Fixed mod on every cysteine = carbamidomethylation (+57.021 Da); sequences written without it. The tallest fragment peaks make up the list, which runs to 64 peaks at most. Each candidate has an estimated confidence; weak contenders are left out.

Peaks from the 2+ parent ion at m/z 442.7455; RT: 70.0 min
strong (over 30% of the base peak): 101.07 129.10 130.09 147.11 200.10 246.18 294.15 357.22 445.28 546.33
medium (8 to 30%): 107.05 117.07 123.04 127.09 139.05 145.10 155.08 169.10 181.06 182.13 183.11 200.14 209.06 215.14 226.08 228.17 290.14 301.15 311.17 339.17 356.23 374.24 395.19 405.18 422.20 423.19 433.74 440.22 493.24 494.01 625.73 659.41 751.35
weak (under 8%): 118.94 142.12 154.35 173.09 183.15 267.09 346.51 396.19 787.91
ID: [Gln->pyro-Glu]-QNLTAQVK
Conf.: almost certain
Lower-ranked matches: none close
Formula: C38H65N11O13; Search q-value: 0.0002; Measured neutral mass: 883.476 Da
Peak annotations: y4 445.28 | y5 546.33 | y1 147.11 | AQ internal 200.10 | y2 246.18 | y1-NH3 130.09 | imm(Q) 101.07 | y1-H2O 129.10 | y3-NH3 357.22 | b4 440.22 | y3-H2O 356.23 | TAQ internal 301.15 | a3 311.17 | y3 374.24 | b2 226.08 | TA-CO internal 145.10 | b4-NH3 423.19 | b4-H2O 422.20 | b2-NH3 209.06 | LT internal 215.14 | b3 339.17 | TA-H2O internal 155.08 | y6 659.41 | precursor-H2O++ 433.74 | b5-H2O 493.24 | y2-H2O 228.17 | TA internal 173.09

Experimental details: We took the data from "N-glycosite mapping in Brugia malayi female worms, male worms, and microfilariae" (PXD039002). Sample species: Brugia malayi. Worm lysis in SDS/DTT, FASP trypsin digestion, optional Fbs1-GYR N-glycopeptide enrichment, PNGase F deglycosylation in 18O water; nanoLC C18 (Aurora 25 cm) 180 min gradient, Q Exactive, top-10 stepped-energy HCD, technical triplicates. The sample: material: whole worms; time: adult male; treatment: PNGase F deglycosylation in 18O water; extract: total tryptic peptides (no enrichment). Digest: trypsin. Tandem mass spectra were obtained on Q Exactive.